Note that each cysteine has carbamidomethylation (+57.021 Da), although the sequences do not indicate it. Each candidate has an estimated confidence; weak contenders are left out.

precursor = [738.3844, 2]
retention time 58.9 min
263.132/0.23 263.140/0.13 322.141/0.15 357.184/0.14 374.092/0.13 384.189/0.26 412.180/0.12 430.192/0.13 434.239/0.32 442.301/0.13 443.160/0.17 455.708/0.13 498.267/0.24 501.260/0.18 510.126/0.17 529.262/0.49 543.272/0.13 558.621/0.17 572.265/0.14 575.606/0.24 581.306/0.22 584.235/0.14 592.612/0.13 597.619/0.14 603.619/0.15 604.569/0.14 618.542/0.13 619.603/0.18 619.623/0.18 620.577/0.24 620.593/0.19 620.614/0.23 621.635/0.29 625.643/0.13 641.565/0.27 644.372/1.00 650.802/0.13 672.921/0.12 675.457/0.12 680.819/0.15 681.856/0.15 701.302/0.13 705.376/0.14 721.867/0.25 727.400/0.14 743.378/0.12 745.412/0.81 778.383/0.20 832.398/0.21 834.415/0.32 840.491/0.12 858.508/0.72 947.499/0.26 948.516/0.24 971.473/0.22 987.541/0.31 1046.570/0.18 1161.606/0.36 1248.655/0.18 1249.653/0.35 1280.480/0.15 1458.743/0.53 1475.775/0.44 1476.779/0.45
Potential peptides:
  LNSSSELTPITWK, 0.99
PTMs: none; Formula: C66H106N16O22; Calculated mass: 1474.7668 Da; Intensity explained: 33%; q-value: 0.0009; Residues whose order the peaks leave open: P9-I10, T11-K13
Ions assigned: b4-H2O = 384.19; y3 = 434.24; int(PITW) = 498.27; y10++ = 581.31; y5 = 644.37; y12++ = 681.86; y6-H2O = 727.40; y6 = 745.41; b8 = 832.40; y7-H2O = 840.49; y7 = 858.51; y8 = 987.54; y10 = 1161.61; y11 = 1248.66

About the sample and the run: Material from Bos taurus was analysed. The study compares the proteome of bovine embryos developed in vivo (recovered from superovulated, inseminated donors) with embryos produced in vitro, to assess the maternal contribution to early development. Pools of 4 grade-1 embryos at five stages (4-6 cell, 8-12 cell, morula, compact morula, blastocyst) were analysed by label-free quantitative nanoLC-MS/MS, with 3-4 pools per origin and stage. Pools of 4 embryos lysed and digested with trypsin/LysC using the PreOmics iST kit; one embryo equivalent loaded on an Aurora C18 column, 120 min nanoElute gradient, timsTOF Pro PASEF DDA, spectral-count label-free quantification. Protein digestion was performed with trypsin. Data were collected on timsTOF.